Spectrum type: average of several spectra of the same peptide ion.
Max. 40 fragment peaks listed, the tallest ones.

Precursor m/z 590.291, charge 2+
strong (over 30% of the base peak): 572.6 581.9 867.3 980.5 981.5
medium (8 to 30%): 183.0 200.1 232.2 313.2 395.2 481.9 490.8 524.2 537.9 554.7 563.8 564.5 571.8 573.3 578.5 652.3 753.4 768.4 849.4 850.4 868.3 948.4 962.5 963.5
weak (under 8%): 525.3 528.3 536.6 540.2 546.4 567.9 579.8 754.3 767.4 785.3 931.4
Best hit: AQINTQEYGR
ID confidence: firm, 99%
Calculated mass: 1178.5680 Da
Intensity explained: 66%
Cleavages seen: 8 of 9
From protein: Probable proteasome subunit alpha type-6 (SPAC6G10.04c, O14250)
Organism: Schizosaccharomyces pombe
Ion assignments: 232.2 = y2; 395.2 = y3; 524.2 = y4; 652.3 = y5; 753.4 = y6; 867.3 = y7; 980.5 = y8; 490.8 = y8^2; 554.7 = y9^2; 200.1 = b2; 313.2 = b3; 528.3 = b5; 785.3 = b7; 948.4 = b8; 849.4 = y7-18; 962.5 = y8-18; 963.5 = y8-17; 481.9 = y8-18^2; 183.0 = b2-17; 767.4 = b7-18; 768.4 = b7-17; 931.4 = b8-17; 525.3 = y4 M+1; 754.3 = y6 M+1; 868.3 = y7 M+1; 981.5 = y8 M+1

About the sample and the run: Biological source: Schizosaccharomyces pombe. MS2 fragmentation method: CID. Low-resolution MS/MS; allow 0.5 m/z on fragment masses.